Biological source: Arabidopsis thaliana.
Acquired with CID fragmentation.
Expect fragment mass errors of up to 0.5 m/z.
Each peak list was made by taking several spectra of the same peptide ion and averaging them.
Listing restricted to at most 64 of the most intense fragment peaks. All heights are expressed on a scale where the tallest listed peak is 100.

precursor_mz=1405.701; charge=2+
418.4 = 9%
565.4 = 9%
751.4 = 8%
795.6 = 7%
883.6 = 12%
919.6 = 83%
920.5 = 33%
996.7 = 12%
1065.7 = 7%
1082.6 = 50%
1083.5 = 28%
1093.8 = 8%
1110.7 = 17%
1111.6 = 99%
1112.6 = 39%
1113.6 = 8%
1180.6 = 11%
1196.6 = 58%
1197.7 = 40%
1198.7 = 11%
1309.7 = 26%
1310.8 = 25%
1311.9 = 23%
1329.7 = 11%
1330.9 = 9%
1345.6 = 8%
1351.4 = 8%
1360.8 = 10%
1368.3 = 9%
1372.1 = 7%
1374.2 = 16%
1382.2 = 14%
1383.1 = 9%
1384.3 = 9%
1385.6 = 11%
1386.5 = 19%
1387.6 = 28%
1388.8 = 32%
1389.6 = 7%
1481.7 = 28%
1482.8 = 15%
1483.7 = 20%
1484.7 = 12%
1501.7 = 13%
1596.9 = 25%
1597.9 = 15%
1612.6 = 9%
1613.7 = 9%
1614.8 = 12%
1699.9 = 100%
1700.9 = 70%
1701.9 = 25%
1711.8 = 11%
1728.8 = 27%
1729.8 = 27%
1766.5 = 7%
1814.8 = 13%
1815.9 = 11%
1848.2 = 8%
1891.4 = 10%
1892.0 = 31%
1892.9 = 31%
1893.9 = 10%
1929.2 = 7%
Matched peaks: [(418.4, "b1"), (565.4, "y5"), (751.4, "y6"), (883.6, "b5"), (919.6, "y8"), (920.5, "y8 13C"), (996.7, "b6"), (1065.7, "y9-17"), (1082.6, "y9"), (1083.5, "y9 13C"), (1093.8, "b7-18"), (1111.6, "b7"), (1112.6, "b7 13C"), (1180.6, "b8-18"), (1196.6, "y10"), (1197.7, "y10 13C"), (1198.7, "b8"), (1309.7, "y11"), (1310.8, "y11 13C"), (1329.7, "b9"), (1330.9, "b9 13C"), (1481.7, "y13"), (1482.8, "y13 13C"), (1483.7, "b11-18"), (1484.7, "b11-18 13C"), (1501.7, "b11"), (1596.9, "b12-18"), (1597.9, "b12-18 13C"), (1614.8, "b12"), (1699.9, "y15"), (1700.9, "y15 13C"), (1728.8, "b13"), (1729.8, "b13 13C"), (1814.8, "y16"), (1815.9, "y16 13C"), (1892.0, "b14"), (1892.9, "b14 13C")]
Assignment: [+304.2054]-LASC[+57.0215]FLDSMATLNYPAWGYGLR (0.99)
Chemical formula: C121[13C]7H192N31[15N]O35S2
Theoretical neutral mass: 2809.3874 Da
Matched intensity: 75%
Residues the ladder does not order: A2-F5, A10-T11, P15-A16, G18-R22